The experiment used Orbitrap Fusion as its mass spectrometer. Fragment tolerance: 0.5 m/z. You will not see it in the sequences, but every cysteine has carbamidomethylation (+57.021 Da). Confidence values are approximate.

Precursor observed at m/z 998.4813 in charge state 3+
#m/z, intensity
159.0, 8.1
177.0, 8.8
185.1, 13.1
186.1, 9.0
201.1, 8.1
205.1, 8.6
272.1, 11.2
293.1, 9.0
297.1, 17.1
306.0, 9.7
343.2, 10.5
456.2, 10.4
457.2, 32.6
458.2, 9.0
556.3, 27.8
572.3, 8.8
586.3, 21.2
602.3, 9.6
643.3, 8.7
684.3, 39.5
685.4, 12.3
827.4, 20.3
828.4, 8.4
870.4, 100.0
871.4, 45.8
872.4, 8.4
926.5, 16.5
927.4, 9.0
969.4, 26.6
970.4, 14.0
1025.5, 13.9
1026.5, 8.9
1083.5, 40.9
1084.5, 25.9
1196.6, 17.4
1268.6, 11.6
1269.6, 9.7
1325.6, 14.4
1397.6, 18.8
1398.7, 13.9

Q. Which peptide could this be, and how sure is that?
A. GFTPAQFQAALDEYEELNVWQVNASR[+10.0083]
Confidence in the match: 99%

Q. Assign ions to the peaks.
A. y_1 185.1 | y_2 272.1 | y_3 343.2 | y_4 457.2 | y_5 556.3 | y_6 684.3 | y_7 870.4 | y_8 969.4 | y_9 1083.5 | y_10 1196.6 | y_11 1325.6 | b_2 205.1 | b_3 306.0 | b_6 602.3 | b_5-H2O 456.2 | a_2 177.0 | imm W 159.0 | y_4 iso1 458.2 | y_6 iso1 685.4 | y_7 iso1 871.4 | y_8 iso1 970.4 | y_9 iso1 1084.5

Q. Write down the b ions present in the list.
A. b2, b3 and b6.